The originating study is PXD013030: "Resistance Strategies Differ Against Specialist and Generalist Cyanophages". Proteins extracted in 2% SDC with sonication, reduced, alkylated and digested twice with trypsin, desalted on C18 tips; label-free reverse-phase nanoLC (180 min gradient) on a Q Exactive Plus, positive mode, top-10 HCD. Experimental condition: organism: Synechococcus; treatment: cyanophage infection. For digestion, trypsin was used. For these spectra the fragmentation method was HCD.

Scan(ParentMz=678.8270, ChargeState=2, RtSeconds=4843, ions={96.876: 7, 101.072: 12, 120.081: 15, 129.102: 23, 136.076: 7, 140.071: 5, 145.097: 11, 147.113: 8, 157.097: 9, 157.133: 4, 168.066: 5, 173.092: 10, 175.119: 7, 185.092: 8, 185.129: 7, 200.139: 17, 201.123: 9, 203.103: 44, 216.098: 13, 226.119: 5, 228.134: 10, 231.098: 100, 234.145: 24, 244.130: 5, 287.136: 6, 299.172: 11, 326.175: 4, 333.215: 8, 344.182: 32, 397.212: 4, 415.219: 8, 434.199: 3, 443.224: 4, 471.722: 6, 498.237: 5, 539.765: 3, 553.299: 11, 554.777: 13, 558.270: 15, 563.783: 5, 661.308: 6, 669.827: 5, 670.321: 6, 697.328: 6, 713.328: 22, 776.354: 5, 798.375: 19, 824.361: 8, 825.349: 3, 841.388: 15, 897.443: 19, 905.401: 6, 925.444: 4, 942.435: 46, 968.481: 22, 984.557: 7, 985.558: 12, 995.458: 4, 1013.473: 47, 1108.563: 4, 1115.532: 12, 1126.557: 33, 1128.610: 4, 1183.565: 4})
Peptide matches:
#1 TELATQC(+57.02)GYVSK: 99%
Modified residues: carbamidomethylation on C7
Molecular formula: C57H93N15O21S
Calculated monoisotopic mass: 1355.6391 Da
Precursor mass error: +0.2 ppm
Share of listed intensity explained: 64%
Neutral mass: 1355.639 Da
Peaks accounted for:
mz,ion
231.098,b2
1013.473,y9
942.435,y8
203.103,a2
1126.557,y10
344.182,b3
234.145,y2
129.102,y1-H2O
713.328,y6
841.388,y7
554.777,y10-H2O^2
101.072,imm Q
145.097,internal AT-CO
553.299,y5
173.092,internal AT
824.361,y7-NH3
147.113,y1
415.219,b4
333.215,y3
185.129,internal LA
136.076,imm Y
471.722,y8^2
498.237,y9-H2O^2
563.783,y10^2
669.827,p-H2O^2
995.458,y9-H2O
326.175,b3-H2O
157.133,internal LA-CO
397.212,b4-H2O